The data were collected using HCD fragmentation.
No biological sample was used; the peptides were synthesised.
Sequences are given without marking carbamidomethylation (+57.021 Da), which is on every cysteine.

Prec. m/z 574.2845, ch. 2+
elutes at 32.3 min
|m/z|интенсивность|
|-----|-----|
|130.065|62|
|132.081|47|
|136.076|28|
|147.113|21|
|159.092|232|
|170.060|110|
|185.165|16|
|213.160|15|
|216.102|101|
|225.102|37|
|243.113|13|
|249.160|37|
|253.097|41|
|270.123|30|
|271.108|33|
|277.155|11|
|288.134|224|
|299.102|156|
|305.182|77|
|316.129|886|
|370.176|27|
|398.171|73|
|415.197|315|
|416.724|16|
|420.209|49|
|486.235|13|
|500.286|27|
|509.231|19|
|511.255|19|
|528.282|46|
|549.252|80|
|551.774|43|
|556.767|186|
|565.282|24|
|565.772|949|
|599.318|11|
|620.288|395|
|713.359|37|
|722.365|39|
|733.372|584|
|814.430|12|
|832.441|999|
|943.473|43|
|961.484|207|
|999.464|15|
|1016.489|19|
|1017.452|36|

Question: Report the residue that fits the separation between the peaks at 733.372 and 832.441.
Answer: The observed gap, 99.069, agrees with the residue mass of valine (V), 99.068.

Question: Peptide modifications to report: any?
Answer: Modifications to report: none.

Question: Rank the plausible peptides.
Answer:
1. WEVIAEDGTK: confident, 99%

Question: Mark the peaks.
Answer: 832.441 is y(8); 565.772 is prec-NH3++; 316.129 is b(2); 733.372 is y(7); 620.288 is y(6); 415.197 is b(3); 159.092 is imm W; 288.134 is a(2); 961.484 is y(9); 549.252 is y(5); 305.182 is y(3); 420.209 is y(4); 528.282 is b(4); 943.473 is y(9)-H2O; 500.286 is a(4); 565.282 is prec-H2O++; 147.113 is y(1); 416.724 is y(8)++; 185.165 is int. VI-CO; 213.160 is int. VI; 814.430 is y(8)-H2O; 599.318 is b(5)